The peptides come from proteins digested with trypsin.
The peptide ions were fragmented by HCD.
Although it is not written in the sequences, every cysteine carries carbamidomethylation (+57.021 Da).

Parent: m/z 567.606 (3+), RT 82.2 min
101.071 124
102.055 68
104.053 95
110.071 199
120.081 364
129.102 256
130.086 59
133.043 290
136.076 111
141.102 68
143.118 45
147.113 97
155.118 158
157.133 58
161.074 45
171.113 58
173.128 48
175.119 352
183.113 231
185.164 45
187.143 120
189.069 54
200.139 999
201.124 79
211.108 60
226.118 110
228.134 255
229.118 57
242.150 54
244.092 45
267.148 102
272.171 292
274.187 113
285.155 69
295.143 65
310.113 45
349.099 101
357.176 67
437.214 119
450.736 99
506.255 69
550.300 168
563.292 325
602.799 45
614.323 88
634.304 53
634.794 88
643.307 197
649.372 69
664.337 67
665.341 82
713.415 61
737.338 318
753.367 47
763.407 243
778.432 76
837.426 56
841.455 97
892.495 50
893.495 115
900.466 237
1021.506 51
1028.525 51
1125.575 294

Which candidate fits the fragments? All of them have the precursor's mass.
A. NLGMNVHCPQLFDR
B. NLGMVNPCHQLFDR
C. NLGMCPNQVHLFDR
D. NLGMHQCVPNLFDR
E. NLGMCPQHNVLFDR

The answer is NLGMCPQHNVLFDR, option E.

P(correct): 99%
Annotated peaks: 101.071 -> Q immonium, 104.053 -> M immonium, 110.071 -> H immonium, 120.081 -> F immonium, 133.043 -> C(cam) immonium, 143.118 -> internal-LG-CO, 161.074 -> internal-GM-CO, 171.113 -> internal-LG, 175.119 -> y1, 189.069 -> internal-GM, 200.139 -> a2, 211.108 -> b2-NH3, 226.118 -> internal-PQ, 228.134 -> b2, 285.155 -> b3, 349.099 -> internal-GMC, 437.214 -> y3, 450.736 -> y7++, 506.255 -> y8-NH3++, 550.300 -> y4, 563.292 -> y9++, 634.304 -> y10-H2O++, 634.794 -> y10-NH3++, 643.307 -> y10++, 737.338 -> y12++, 763.407 -> y6, 900.466 -> y7, 1028.525 -> y8, 1125.575 -> y9